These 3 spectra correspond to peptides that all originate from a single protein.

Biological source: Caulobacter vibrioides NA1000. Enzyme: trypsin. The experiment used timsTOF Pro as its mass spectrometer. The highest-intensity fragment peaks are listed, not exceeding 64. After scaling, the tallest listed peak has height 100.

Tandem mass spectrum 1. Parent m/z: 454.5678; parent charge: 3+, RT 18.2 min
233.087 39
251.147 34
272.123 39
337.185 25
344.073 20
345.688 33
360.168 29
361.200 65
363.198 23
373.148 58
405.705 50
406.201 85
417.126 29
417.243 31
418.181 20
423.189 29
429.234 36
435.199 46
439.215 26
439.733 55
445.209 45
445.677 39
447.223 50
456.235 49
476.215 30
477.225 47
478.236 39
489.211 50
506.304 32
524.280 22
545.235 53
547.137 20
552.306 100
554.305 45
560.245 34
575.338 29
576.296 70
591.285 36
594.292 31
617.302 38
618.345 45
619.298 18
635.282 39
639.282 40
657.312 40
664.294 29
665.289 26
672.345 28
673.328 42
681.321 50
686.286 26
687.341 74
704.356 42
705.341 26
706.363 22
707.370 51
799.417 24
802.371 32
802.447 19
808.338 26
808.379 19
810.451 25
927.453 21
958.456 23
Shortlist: {"KC(+57.02)EAAIHLYEK": 0.99}
Peaks accounted for: b7^2 at 405.705, b3 at 418.181, y3 at 439.215, b4 at 489.211, y4 at 552.306, b5 at 560.245, y10^2 at 617.302, y5-NH3 at 672.345, b6 at 673.328, y6 at 802.447

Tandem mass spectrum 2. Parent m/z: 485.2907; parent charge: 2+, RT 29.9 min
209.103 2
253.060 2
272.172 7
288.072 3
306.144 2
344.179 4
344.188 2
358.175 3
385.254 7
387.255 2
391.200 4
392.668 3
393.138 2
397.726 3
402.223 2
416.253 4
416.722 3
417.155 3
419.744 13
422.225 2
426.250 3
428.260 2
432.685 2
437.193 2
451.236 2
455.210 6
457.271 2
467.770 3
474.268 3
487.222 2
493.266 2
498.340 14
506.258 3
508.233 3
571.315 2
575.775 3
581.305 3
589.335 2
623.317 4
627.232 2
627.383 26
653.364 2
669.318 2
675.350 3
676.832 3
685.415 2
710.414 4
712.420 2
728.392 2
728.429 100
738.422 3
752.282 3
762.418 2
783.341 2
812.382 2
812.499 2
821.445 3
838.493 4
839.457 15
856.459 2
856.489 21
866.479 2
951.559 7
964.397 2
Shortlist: {"IQTELLPR": 0.99}
Peaks accounted for: y2 at 272.172, TEL internal at 344.179, y3 at 385.254, y7-H2O^2 at 419.744, b4-NH3 at 455.210, y4 at 498.340, y5 at 627.383, y6-H2O at 710.414, y6 at 728.429, y7-NH3 at 839.457, y7 at 856.489

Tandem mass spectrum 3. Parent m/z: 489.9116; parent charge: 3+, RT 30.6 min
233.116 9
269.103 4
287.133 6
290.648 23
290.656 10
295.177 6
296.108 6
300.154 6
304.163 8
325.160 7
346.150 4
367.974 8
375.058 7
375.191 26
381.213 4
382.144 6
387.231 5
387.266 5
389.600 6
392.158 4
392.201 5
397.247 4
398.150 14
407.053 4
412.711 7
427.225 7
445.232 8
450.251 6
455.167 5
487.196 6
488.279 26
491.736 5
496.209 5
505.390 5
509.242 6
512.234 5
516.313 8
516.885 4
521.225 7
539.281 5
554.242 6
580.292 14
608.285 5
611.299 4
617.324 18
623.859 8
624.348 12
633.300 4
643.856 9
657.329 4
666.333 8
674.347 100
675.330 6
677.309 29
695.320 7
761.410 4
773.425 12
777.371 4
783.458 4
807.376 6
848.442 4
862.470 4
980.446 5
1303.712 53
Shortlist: {"MHEPISVGELAER": 0.99}
Peaks accounted for: b2 at 269.103, y2-NH3 at 287.133, GEL internal at 300.154, y2 at 304.163, PISV internal at 397.247, b3 at 398.150, y4 at 488.279, a5 at 580.292, b5 at 608.285, y5 at 617.324, y6-NH3 at 657.329, y6 at 674.347, b6-H2O at 677.309, b6 at 695.320, y7 at 773.425, b9 at 980.446

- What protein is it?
  MarR-family HTH transcriptional regulator / N-acyltransferase (CCNA_03989, A0A0H3J4B5).

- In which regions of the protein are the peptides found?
  MHEPISVGELAER (53-65), IQTELLPR (113-120), KCEAAIHLYEK (280-290).

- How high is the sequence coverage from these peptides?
  32 of the 319 residues, or 10%.